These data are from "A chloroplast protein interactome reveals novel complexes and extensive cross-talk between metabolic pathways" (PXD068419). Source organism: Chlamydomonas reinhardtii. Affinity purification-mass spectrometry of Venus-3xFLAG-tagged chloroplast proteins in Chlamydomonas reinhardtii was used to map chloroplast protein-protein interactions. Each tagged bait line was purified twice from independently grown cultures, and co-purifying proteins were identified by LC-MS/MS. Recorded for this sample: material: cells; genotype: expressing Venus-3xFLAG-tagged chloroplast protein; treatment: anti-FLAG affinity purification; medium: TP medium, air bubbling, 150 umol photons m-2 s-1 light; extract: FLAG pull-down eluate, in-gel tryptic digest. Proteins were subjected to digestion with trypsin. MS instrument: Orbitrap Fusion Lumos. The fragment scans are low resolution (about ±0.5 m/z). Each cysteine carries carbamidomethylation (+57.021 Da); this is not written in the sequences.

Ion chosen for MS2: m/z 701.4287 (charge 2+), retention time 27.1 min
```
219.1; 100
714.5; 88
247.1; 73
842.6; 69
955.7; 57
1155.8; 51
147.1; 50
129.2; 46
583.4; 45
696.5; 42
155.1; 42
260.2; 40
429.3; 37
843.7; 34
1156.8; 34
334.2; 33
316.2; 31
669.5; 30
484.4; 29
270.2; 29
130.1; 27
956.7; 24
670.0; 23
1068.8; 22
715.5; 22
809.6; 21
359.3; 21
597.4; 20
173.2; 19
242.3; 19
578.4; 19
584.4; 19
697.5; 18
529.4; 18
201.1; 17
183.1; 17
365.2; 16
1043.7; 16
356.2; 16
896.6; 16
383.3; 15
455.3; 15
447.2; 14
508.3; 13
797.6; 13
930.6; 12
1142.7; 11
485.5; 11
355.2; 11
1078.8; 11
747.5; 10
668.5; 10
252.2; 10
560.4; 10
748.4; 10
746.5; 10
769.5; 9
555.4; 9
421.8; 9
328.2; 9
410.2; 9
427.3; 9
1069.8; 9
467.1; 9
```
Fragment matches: [(129.2, "y1-H2O"), (147.1, "y1"), (219.1, "a2"), (242.3, "y2-H2O"), (247.1, "b2"), (260.2, "y2"), (316.2, "b3-H2O"), (334.2, "b3"), (359.3, "y3"), (421.8, "y8++"), (429.3, "b4-H2O"), (447.2, "b4"), (529.4, "y5"), (560.4, "b5"), (714.5, "y7"), (715.5, "y7 isotope"), (842.6, "y8"), (843.7, "y8 isotope"), (930.6, "b9"), (955.7, "y9"), (956.7, "y9 isotope"), (1043.7, "b10"), (1068.8, "y10"), (1069.8, "y10 isotope"), (1142.7, "b11"), (1155.8, "y11"), (1156.8, "y11 isotope")]
Putative peptide: M[Oxidation]VSIIKGQGLVIK
Certainty: 0.99
Mods: oxidation on M1
Elemental formula: C63H116N16O17S
Monoisotopic mass: 1400.8425 Da
Backbone bonds with an ion: 10 of 12
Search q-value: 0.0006
Residues the ladder does not order: M1-V2, G7-Q8